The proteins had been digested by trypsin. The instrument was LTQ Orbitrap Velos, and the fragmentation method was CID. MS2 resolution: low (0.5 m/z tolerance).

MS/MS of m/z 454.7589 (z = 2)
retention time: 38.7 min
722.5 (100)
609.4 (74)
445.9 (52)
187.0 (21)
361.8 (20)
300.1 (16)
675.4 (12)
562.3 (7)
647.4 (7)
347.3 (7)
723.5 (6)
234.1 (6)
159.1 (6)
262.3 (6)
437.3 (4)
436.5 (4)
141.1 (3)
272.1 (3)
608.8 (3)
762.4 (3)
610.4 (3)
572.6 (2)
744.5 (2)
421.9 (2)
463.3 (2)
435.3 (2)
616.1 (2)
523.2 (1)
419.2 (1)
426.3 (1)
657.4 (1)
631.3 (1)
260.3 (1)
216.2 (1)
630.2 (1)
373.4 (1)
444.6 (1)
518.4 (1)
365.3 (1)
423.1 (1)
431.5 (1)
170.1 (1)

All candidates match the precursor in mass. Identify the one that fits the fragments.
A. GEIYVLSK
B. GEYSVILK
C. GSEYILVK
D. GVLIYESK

A, namely GEIYVLSK.

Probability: 99%
Fragment annotation: 159.1 [a(2)], 187.0 [b(2)], 234.1 [y(2)], 272.1 [a(3)], 300.1 [b(3)], 347.3 [y(3)], 361.8 [y(6)²⁺], 445.9 [precursor-H2O²⁺], 463.3 [b(4)], 562.3 [b(5)], 609.4 [y(5)], 610.4 [y(5) M+1], 647.4 [a(6)], 675.4 [b(6)], 722.5 [y(6)], 723.5 [y(6) M+1], 744.5 [b(7)-H2O], 762.4 [b(7)]